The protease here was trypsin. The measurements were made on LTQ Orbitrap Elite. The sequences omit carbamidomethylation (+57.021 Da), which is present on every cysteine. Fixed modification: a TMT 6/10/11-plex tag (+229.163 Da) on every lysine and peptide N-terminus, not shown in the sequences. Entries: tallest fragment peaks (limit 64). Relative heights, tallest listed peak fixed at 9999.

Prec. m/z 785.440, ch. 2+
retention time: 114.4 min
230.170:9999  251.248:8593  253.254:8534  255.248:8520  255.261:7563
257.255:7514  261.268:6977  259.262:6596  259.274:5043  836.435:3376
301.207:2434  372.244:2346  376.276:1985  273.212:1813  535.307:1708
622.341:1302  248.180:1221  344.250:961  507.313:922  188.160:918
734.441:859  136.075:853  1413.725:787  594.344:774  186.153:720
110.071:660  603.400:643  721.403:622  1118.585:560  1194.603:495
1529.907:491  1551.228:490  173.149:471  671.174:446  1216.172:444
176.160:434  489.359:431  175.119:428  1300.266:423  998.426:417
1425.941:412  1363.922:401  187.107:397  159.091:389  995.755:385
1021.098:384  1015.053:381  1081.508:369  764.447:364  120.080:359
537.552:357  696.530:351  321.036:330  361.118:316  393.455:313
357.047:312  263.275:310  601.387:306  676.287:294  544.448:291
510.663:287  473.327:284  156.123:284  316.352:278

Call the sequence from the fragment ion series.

The precursor is at m/z 785.440, its charge is 2+, and its neutral mass is 1568.865 Da.

y series, read from the C-terminus, starting from water plus a proton (19.018):
y1 376.276: +357.258 = K(+229.16)
y2 489.359: +113.083 = L/I
y3 603.400: +114.041 = N
y4 734.441: +131.041 = M
Step from the final y ion to the whole peptide (MH+): 835.43 = a gap of unknown composition

b series | from N-terminus | start H+ (1.007):
b1 301.207: +300.200 = A with the terminal +229.16
b2 372.244: +71.037 = A
b3 535.307: +163.063 = Y
b4 622.341: +87.034 = S
b5 721.403: +99.062 = V
b6 836.435: +115.032 = D
b8 1081.508: +245.073 = possibly M + N
b9 1194.603: +113.095 = L/I
Last b -> MH+ - H2O (whole peptide): 357.26 = K(+229.16)

The matched sequence, AAYSVDMNLK, has a theoretical mass of 1568.864 Da. Note that the steps do not separate L from I.

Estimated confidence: almost certain
Interpreted peaks: 136.075: immonium Y | 230.170: whole tag | 273.212: a1 | 301.207: b1 | 344.250: a2 | 372.244: b2 | 376.276: y1 | 489.359: y2 | 507.313: a3 | 535.307: b3 | 594.344: a4 | 603.400: y3 | 622.341: b4 | 721.403: b5 | 734.441: y4 | 836.435: b6 | 1081.508: b8 | 1194.603: b9